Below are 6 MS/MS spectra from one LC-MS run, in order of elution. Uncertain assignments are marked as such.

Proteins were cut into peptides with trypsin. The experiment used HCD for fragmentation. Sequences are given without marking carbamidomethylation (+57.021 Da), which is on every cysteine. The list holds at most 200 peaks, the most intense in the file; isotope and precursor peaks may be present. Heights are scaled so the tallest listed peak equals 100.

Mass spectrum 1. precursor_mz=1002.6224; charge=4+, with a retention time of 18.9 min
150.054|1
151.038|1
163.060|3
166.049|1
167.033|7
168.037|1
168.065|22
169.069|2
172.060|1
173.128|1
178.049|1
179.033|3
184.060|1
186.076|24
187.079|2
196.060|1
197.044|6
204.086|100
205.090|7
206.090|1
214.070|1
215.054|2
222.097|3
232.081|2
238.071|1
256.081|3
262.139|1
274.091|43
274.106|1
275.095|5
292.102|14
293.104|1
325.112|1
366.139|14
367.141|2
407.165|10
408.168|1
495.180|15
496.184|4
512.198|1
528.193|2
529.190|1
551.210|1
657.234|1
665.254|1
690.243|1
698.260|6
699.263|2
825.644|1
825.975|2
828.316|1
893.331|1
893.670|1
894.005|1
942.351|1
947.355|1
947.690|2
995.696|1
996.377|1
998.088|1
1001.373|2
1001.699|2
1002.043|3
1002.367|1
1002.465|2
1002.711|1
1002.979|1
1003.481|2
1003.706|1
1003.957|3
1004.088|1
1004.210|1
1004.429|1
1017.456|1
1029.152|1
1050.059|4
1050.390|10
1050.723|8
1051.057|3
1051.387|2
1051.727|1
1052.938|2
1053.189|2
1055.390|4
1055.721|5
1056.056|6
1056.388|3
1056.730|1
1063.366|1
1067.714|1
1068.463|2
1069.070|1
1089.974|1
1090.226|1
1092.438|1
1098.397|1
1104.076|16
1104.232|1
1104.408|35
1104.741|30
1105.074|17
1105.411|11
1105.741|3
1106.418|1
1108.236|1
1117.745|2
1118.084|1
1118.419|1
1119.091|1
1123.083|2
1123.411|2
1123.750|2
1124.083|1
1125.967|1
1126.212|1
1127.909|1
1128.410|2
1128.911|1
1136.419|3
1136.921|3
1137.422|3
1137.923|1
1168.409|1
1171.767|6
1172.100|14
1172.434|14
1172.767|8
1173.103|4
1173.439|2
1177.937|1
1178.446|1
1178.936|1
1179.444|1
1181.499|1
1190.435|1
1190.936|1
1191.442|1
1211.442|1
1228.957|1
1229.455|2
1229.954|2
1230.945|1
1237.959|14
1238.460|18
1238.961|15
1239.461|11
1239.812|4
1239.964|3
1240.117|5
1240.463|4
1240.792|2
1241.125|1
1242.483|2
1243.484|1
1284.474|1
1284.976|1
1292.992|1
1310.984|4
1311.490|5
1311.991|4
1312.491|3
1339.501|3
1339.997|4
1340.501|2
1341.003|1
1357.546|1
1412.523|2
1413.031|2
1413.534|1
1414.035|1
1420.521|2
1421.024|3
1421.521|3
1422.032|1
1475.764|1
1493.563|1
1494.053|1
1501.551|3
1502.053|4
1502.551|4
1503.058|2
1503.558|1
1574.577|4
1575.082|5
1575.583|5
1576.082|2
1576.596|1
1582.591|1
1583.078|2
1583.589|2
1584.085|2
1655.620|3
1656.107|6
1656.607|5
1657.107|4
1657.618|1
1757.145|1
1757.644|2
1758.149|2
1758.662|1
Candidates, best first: no peptide assigned
Observed mass: 4006.460 Da

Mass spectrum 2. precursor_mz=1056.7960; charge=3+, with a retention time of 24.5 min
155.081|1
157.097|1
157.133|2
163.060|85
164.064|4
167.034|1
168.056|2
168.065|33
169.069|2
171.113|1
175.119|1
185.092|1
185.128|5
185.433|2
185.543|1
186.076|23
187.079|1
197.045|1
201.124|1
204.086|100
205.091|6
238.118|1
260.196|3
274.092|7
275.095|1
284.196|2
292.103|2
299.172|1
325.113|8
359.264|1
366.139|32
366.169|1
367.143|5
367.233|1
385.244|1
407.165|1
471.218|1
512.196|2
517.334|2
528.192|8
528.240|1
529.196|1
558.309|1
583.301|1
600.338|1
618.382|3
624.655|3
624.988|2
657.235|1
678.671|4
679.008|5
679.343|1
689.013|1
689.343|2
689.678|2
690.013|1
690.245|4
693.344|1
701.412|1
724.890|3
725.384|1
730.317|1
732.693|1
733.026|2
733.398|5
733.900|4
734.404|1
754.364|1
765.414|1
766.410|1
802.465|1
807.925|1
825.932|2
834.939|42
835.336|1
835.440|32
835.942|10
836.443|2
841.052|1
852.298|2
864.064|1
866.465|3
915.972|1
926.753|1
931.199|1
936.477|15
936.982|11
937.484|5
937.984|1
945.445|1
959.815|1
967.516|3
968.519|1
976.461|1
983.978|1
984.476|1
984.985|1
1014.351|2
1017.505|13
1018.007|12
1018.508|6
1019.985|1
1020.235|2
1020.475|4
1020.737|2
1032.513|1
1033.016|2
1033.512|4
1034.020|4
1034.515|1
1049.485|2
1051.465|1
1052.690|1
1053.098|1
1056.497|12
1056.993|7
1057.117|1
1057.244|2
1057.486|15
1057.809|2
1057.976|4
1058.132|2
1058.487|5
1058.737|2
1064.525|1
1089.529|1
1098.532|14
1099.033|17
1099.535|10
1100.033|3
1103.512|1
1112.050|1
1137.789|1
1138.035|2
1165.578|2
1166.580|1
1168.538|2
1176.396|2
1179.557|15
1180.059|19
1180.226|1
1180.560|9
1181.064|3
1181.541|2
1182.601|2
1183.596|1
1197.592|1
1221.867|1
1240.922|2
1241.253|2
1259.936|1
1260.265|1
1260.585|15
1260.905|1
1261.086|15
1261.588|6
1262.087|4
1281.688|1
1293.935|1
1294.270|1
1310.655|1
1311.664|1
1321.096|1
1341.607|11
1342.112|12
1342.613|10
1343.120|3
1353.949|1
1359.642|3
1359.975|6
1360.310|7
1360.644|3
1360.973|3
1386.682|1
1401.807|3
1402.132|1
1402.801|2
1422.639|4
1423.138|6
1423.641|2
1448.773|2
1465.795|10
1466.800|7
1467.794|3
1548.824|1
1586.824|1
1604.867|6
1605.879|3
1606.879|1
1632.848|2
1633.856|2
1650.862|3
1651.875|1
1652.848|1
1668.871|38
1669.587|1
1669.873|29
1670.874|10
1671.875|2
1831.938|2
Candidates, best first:
#1 LAVTNTTM(ox)TGTVLK with an N-glycan of about 1703 Da, composition not settled - 0.90
Observed mass: 3167.366 Da
Fragment matches:
- HexNAc oxonium, 204.086
- Y1^2, 834.939
- Y1, 1668.871
- HexNAc-2H2O oxonium, 168.065
- Y1^2+i, 835.440
- HexHexNAc oxonium, 366.139
- Y1+i, 1669.873
- HexNAc-H2O oxonium, 186.076
- Y5^2+i, 1180.059
- Y4^2+i, 1099.033
- Y5^2, 1179.557
- Y2^2, 936.477
- Y4^2, 1098.532
- Y3^2, 1017.505
- Y3^2+i, 1018.007
- Y2^2+i, 936.982
- Y0, 1465.795
- Y1^2+2i, 835.942
- Y1+2i, 1670.874
- Y4^2+2i, 1099.535
- Y5^2+2i, 1180.560
- Hex2HexNAc oxonium, 528.192
- Y0+i, 1466.800
- Y3^2+2i, 1018.508
- HexNAc oxonium+i, 205.091
- Y3^3+i, 679.008
- Y0^2, 733.398
- Y2^2+2i, 937.484
- b2, 185.128
- HexHexNAc oxonium+i, 367.143
- Y0^2+i, 733.900
- Y3^3, 678.671
- y8, 866.465
- Y5^2+3i, 1181.064
- y6, 618.382
- y9, 967.516
- Y4^2+3i, 1100.033
- Y2^3, 624.655
- y2, 260.196
- Y0+2i, 1467.794
- Y1^2+3i, 836.443
- a2, 157.133
- y11, 1182.601
- HexNAc-2H2O oxonium+i, 169.069
- y5, 517.334
- Y1+3i, 1671.875
- b3, 284.196
- Y2^3+i, 624.988
- y11-NH3, 1165.578
- y7, 765.414
- y10-NH3, 1064.525
- Y3^3+2i, 679.343
- y3, 359.264
- y11+i, 1183.596
- int(AV), 171.113
- b11-H2O, 1089.529
- y9+i, 968.519
- b4, 385.244
- y8-CH4SO, 802.465
- y11-NH3+i, 1166.580
- Hex2HexNAc oxonium+i, 529.196
- b6, 600.338
- HexNAc-H2O oxonium+i, 187.079
- y7+i, 766.410
- Y2^2+3i, 937.984
- int(VT), 201.124
- Y0^2+2i, 734.404

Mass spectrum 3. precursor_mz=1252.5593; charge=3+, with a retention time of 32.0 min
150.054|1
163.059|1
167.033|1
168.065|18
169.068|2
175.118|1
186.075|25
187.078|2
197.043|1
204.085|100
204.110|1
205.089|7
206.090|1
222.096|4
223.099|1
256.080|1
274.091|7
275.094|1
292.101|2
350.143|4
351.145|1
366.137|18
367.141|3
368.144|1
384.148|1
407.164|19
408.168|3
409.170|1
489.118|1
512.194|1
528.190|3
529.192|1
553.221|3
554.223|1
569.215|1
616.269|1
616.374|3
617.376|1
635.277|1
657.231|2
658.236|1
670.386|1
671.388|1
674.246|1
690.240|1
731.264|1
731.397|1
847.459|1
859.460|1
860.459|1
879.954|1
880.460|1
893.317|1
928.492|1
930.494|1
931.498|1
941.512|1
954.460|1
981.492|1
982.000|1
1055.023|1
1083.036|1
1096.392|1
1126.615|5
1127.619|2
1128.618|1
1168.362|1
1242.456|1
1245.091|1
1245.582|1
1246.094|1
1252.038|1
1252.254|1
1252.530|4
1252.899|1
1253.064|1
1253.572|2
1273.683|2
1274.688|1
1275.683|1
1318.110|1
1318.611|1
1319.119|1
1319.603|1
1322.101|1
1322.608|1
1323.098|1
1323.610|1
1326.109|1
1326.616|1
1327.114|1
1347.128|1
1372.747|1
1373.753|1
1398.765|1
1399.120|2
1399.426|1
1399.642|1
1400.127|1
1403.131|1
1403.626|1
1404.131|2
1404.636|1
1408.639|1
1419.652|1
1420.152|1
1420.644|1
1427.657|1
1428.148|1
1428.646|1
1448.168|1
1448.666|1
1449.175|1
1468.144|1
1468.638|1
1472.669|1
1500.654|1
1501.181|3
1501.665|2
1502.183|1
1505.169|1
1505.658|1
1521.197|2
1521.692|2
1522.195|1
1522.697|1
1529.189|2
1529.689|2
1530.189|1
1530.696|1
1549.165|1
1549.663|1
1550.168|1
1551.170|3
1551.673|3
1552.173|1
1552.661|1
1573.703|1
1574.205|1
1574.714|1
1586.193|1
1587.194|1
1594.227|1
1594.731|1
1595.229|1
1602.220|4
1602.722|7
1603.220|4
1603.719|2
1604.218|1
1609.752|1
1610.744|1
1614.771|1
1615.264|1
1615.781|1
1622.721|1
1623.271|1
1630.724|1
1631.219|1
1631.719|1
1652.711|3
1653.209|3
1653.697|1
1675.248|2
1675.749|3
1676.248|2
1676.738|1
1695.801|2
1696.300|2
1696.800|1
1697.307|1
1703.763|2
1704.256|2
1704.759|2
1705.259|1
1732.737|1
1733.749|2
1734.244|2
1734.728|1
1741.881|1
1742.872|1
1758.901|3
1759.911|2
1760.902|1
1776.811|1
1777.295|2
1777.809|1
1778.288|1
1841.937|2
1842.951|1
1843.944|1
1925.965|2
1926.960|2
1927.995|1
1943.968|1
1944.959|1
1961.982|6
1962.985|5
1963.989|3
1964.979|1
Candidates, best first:
#1 N(HexNAc6Hex3NeuAc1)GSGAVFPVAGADVQTLR as its M+1 isotope - 0.90
Observed mass: 3754.656 Da (M+1 peak)
Fragment matches:
- HexNAc oxonium, 204.085
- HexNAc-H2O oxonium, 186.075
- HexNAc-2H2O oxonium, 168.065
- HexHexNAc oxonium, 366.137
- HexNAc oxonium+i, 205.089
- NeuAc-H2O oxonium, 274.091
- Y1, 1961.982
- Y1+i, 1962.985
- y11, 1126.615
- HexHexNAc oxonium+i, 367.141
- y5, 616.374
- Y1+2i, 1963.989
- Hex2HexNAc oxonium, 528.190
- Y0, 1758.901
- y12, 1273.683
- NeuAc oxonium, 292.101
- y11+i, 1127.619
- HexHexNAcNeuAc oxonium, 657.231
- Y0+i, 1759.911
- HexNAc-H2O oxonium+i, 187.078
- HexNAc-2H2O oxonium+i, 169.068
- y1, 175.118
- y12+i, 1274.688
- NeuAc-H2O oxonium+i, 275.094
- HexNAc oxonium+2i, 206.090
- y5+i, 617.376
- Y1+3i, 1964.979
- Y0+2i, 1760.902
- Hex2HexNAc oxonium+i, 529.192
- HexHexNAcNeuAc oxonium+i, 658.236
- y11+2i, 1128.618
- HexHexNAc oxonium+2i, 368.144
- y12+2i, 1275.683

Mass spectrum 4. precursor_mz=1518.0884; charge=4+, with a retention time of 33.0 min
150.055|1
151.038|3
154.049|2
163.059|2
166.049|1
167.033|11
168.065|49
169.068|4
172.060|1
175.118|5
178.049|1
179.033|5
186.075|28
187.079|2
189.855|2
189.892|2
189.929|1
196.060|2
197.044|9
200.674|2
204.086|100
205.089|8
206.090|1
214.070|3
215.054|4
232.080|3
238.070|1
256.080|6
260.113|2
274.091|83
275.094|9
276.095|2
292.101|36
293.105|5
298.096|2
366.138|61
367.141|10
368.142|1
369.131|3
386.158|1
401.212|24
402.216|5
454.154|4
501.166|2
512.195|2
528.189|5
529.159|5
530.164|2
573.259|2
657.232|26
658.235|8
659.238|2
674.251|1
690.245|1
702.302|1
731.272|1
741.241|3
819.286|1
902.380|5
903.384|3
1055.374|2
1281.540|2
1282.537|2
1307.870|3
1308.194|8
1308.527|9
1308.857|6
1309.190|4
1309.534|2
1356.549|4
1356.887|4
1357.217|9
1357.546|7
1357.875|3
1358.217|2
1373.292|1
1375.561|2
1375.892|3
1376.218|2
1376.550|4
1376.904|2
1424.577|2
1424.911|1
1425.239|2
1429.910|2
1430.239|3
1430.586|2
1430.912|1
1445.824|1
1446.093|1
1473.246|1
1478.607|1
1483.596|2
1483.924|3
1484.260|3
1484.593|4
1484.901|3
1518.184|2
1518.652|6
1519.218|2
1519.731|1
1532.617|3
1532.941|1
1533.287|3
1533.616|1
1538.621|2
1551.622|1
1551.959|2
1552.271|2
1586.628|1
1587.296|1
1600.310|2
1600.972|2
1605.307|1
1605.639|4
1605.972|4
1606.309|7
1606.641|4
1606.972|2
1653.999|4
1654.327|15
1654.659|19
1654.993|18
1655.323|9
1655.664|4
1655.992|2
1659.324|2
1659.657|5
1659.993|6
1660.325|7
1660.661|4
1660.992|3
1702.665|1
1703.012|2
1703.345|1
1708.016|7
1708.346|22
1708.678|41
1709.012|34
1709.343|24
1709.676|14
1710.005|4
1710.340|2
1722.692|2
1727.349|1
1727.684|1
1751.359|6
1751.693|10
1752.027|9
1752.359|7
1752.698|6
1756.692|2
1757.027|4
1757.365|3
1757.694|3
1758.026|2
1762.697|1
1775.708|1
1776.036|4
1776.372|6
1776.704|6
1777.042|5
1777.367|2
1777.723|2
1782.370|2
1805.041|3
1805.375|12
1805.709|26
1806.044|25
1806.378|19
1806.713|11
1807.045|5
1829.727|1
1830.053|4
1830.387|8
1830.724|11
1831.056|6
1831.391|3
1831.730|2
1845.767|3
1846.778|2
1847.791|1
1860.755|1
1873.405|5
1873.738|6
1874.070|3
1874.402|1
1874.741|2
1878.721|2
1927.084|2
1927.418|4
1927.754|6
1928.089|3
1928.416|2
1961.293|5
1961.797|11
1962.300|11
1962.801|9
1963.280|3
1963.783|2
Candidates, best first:
#1 ACHCPDAGGELICYQLPGCHGN(HexNAc4Hex5Fuc1NeuAc2)FSDAEEGDPER - 0.90
Observed mass: 6068.324 Da
Fragment matches:
- HexNAc oxonium, 204.086
- NeuAc-H2O oxonium, 274.091
- HexHexNAc oxonium, 366.138
- HexNAc-2H2O oxonium, 168.065
- NeuAc oxonium, 292.101
- HexNAc-H2O oxonium, 186.075
- HexHexNAcNeuAc oxonium, 657.232
- y3, 401.212
- Y1^2+2i, 1962.300
- Y1^2+i, 1961.797
- HexHexNAc oxonium+i, 367.141
- Y1^3+2i, 1308.527
- NeuAc-H2O oxonium+i, 275.094
- Y1+Fuc^3+2i, 1357.217
- Y1^2+3i, 1962.801
- HexNAc oxonium+i, 205.089
- HexHexNAcNeuAc oxonium+i, 658.235
- Y1^3+i, 1308.194
- Y1+Fuc^3+3i, 1357.546
- b4-H2O^2, 256.080
- Y1^3+3i, 1308.857
- Y1^2, 1961.293
- b4, 529.159
- y3+i, 402.216
- Hex2HexNAc oxonium, 528.189
- y8, 902.380
- NeuAc oxonium+i, 293.105
- y1, 175.118
- Y1+Fuc^3+i, 1356.887
- HexNAc-2H2O oxonium+i, 169.068
- Y1+Fuc^3, 1356.549
- Y4^3+3i, 1484.593
- Y2^3+3i, 1376.550
- b3, 369.131
- Y4^3+i, 1483.924
- Y4^3+2i, 1484.260
- Y1^3, 1307.870
- y8+i, 903.384
- Y2^3+i, 1375.892
- b16, 1845.767
- b6, 741.241
- y28-NH3^2, 1538.621
- HexNAc-H2O oxonium+i, 187.079
- a4, 501.166
- Y2^3+2i, 1376.218
- y5, 573.259
- b16+i, 1846.778
- Y4^3, 1483.596
- HexHexNAcFuc oxonium, 512.195
- b12, 1281.540
- HexHexNAcNeuAc oxonium+2i, 659.238
- int(CH), 298.096
- b12+i, 1282.537
- NeuAc-H2O oxonium+2i, 276.095
- Y2^3, 1375.561
- b4+i, 530.164
- b16+2i, 1847.791
- y6, 702.302
- HexHexNAc oxonium+2i, 368.142

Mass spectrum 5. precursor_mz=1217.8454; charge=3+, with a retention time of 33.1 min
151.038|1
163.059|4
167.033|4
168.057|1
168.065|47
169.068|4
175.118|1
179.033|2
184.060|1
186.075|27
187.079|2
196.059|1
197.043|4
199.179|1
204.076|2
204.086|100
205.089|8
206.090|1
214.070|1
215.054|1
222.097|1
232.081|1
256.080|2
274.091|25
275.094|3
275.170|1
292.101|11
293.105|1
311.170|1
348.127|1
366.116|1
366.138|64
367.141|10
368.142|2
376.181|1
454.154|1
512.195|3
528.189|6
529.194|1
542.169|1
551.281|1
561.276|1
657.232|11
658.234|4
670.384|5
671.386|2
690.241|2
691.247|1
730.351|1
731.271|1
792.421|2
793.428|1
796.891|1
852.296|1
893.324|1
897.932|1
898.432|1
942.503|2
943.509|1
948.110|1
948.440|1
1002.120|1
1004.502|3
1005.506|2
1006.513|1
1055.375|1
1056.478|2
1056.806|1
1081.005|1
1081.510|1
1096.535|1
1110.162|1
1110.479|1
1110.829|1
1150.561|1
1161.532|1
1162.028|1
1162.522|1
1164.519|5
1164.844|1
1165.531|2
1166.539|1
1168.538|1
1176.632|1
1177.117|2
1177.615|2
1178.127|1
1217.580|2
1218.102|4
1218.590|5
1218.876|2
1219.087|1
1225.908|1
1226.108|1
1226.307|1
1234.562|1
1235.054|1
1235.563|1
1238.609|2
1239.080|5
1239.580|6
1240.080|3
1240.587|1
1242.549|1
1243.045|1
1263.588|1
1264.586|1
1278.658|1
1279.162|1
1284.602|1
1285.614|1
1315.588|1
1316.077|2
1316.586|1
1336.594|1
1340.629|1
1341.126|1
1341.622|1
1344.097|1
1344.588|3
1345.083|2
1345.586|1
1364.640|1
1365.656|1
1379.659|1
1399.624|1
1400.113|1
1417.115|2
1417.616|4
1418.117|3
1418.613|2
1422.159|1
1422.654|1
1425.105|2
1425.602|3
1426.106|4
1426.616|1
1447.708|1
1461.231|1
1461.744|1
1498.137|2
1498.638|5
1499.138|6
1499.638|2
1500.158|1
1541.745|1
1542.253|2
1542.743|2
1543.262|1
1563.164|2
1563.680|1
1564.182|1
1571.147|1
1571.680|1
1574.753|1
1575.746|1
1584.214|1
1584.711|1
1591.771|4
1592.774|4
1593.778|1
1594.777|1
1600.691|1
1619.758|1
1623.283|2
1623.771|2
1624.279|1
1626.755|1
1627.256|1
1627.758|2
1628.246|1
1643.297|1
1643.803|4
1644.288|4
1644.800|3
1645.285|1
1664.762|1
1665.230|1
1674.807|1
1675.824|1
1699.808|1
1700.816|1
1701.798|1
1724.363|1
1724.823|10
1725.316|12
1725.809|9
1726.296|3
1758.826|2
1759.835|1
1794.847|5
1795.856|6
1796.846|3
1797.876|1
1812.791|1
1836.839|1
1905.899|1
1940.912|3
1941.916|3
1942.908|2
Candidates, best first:
#1 N(HexNAc4Hex5Fuc1NeuAc1)LTVCPDGALFEQK - 0.90
Observed mass: 3650.514 Da
Fragment matches:
- HexNAc oxonium, 204.086
- HexHexNAc oxonium, 366.138
- HexNAc-2H2O oxonium, 168.065
- HexNAc-H2O oxonium, 186.075
- NeuAc-H2O oxonium, 274.091
- HexHexNAcNeuAc oxonium, 657.232
- NeuAc oxonium, 292.101
- HexHexNAc oxonium+i, 367.141
- HexNAc oxonium+i, 205.089
- Y1+i, 1795.856
- Hex2HexNAc oxonium, 528.189
- Y1, 1794.847
- y10, 1164.519
- Y0, 1591.771
- HexNAc-2H2O oxonium+i, 169.068
- HexHexNAcNeuAc oxonium+i, 658.234
- Y0+i, 1592.774
- Y1+Fuc+i, 1941.916
- y9, 1004.502
- Y1+2i, 1796.846
- NeuAc-H2O oxonium+i, 275.094
- Y1+Fuc, 1940.912
- HexHexNAcFuc oxonium, 512.195
- y7, 792.421
- HexNAc-H2O oxonium+i, 187.079
- y9+i, 1005.506
- y10+i, 1165.531
- HexHexNAc oxonium+2i, 368.142
- Y1+Fuc+2i, 1942.908
- Y0+2i, 1593.778
- NeuAc oxonium+i, 293.105
- Hex2HexNAc oxonium+i, 529.194
- Y4^2, 1161.532
- Y4^2+i, 1162.028
- y12, 1364.640
- y11, 1263.588
- Y4^2+2i, 1162.522
- y4, 551.281
- HexNAc oxonium+2i, 206.090
- y7+i, 793.428
- y11+i, 1264.586
- y10+2i, 1166.539
- y9+2i, 1006.513
- Y0+3i, 1594.777

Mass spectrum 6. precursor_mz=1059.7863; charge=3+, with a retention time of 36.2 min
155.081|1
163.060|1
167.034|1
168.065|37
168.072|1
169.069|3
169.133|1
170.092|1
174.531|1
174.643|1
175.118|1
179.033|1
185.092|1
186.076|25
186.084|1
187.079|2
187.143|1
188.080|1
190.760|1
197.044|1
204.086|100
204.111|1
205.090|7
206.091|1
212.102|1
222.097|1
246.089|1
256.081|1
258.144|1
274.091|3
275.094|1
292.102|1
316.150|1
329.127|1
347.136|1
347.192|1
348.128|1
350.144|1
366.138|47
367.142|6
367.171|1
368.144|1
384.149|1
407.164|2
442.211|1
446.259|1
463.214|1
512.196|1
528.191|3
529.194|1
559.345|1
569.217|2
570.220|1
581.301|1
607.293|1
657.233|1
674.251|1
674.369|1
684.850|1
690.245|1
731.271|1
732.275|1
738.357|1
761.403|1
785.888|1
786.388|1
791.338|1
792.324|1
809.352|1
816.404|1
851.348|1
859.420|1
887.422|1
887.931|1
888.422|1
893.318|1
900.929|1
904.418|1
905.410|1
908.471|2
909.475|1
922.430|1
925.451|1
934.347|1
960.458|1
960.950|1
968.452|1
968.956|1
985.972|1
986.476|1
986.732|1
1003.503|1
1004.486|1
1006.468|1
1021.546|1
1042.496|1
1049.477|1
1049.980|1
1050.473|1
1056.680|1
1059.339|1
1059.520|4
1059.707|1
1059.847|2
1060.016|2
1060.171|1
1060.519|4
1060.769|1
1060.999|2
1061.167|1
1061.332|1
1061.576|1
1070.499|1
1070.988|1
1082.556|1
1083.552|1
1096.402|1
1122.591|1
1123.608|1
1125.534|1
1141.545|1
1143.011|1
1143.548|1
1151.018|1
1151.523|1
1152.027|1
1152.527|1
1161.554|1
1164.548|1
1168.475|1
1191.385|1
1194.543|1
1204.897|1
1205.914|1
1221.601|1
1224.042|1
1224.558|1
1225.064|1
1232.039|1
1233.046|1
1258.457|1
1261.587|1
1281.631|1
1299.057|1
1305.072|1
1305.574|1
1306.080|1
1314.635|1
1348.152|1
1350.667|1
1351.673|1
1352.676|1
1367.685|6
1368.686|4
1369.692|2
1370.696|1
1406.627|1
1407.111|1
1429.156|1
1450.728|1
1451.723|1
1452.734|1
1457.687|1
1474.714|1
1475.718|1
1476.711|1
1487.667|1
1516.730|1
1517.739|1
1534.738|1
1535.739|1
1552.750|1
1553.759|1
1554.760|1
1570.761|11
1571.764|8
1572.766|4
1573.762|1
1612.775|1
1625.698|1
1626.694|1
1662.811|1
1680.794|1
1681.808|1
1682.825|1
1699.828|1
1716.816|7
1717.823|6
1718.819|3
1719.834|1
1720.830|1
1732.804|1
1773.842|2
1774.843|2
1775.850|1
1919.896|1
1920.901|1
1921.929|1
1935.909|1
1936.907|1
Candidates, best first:
#1 NMTLFSDLVAEK with an N-glycan of about 1810 Da, composition not settled - 0.90
Observed mass: 3176.337 Da
Fragment matches:
- HexNAc oxonium, 204.086
- HexHexNAc oxonium, 366.138
- HexNAc-2H2O oxonium, 168.065
- HexNAc-H2O oxonium, 186.076
- Y1, 1570.761
- Y1+i, 1571.764
- HexNAc oxonium+i, 205.090
- Y1+Fuc, 1716.816
- Y1+Fuc+i, 1717.823
- HexHexNAc oxonium+i, 367.142
- Y0, 1367.685
- Y1+2i, 1572.766
- Y0+i, 1368.686
- HexNAc-2H2O oxonium+i, 169.069
- Hex2HexNAc oxonium, 528.191
- Y1+Fuc+2i, 1718.819
- Y2, 1773.842
- y8, 908.471
- HexNAc-H2O oxonium+i, 187.079
- Y2+i, 1774.843
- Y0+2i, 1369.692
- Y2+Fuc+i, 1920.901
- Y2+Fuc, 1919.896
- y3, 347.192
- y7, 761.403
- HexHexNAcFuc oxonium, 512.196
- Y2^2, 887.422
- Y2^2+i, 887.931
- HexHexNAc oxonium+2i, 368.144
- Y2+2i, 1775.850
- y8+i, 909.475
- Y1+3i, 1573.762
- Y1+Fuc+3i, 1719.834
- Y0+3i, 1370.696
- HexNAc oxonium+2i, 206.091
- Hex2HexNAc oxonium+i, 529.194
- int(SDL), 316.150
- y2-H2O, 258.144